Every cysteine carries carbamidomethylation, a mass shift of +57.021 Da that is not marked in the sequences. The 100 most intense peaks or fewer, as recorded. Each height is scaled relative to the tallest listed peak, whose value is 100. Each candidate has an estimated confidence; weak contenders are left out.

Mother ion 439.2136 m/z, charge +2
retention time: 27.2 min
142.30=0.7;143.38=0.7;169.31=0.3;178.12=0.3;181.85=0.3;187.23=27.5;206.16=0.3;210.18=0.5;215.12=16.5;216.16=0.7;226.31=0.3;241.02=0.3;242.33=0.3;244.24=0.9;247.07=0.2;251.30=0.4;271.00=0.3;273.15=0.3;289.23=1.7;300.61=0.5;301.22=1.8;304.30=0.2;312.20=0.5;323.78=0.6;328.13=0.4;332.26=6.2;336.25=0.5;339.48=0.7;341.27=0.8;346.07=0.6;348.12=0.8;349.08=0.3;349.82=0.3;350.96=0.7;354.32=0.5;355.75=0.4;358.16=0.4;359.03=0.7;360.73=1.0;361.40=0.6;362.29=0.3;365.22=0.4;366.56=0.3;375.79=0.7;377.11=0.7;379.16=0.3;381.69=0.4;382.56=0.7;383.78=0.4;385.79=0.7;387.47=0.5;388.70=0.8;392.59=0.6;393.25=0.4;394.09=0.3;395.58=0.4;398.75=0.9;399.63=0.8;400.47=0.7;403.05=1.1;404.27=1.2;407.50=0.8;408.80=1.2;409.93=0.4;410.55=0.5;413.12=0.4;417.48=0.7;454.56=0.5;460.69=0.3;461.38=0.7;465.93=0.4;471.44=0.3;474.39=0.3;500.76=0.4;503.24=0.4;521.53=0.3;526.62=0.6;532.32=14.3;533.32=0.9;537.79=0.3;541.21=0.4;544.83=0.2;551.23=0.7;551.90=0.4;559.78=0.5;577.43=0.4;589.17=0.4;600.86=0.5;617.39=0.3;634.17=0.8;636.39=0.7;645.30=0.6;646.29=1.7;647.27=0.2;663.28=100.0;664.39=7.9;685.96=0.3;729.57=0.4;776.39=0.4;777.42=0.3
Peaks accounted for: 532.32 is y4; 663.28 is y5 +M; 332.26 is y5++; 215.12 is b2 +TI; 187.23 is a2; 533.32 is y4 M+1; 664.39 is y5 M+1
Leading candidate: TIMDQNR, probability 98%
Matched intensity: 77%
Cleavages seen: 2 of 6
Order taken from the database: T1-I2, D4-R7

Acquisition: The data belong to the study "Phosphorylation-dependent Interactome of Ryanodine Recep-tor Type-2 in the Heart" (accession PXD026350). The sample comes from Mus musculus. Digestion of the proteins employed trypsin. Fragmentation: CID; instrument: LTQ Orbitrap Discovery. Fragment masses are of low resolution, good to about 0.5 m/z.